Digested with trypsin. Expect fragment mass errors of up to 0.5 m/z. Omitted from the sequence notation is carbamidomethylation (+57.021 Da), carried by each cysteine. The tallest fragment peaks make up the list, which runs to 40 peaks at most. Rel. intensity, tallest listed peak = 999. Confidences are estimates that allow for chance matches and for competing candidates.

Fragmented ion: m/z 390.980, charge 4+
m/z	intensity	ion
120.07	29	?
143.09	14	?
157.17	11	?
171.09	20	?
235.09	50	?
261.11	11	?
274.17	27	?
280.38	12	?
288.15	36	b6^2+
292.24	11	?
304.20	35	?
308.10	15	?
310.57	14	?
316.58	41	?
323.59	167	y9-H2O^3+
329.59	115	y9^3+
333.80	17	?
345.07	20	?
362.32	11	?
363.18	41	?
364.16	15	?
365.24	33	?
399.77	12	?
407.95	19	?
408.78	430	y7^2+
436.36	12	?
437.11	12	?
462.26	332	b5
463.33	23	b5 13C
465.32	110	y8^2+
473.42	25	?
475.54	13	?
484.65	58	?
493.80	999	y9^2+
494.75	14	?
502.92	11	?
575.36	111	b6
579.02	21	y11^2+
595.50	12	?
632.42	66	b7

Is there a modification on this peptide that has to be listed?
No, none.

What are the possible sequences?
HGLPGIGLSTSLRPR (confidence 0.99)

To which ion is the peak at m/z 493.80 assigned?
That's y9^2+ at m/z 493.80, in other words the last 9 residues (GLSTSLRPR), charge 2+.

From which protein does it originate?
Ryanodine receptor 2 (Ryr2, E9Q401, Mus musculus), residues 1747 to 1761 (shared; other genes: 2).

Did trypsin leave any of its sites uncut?
No.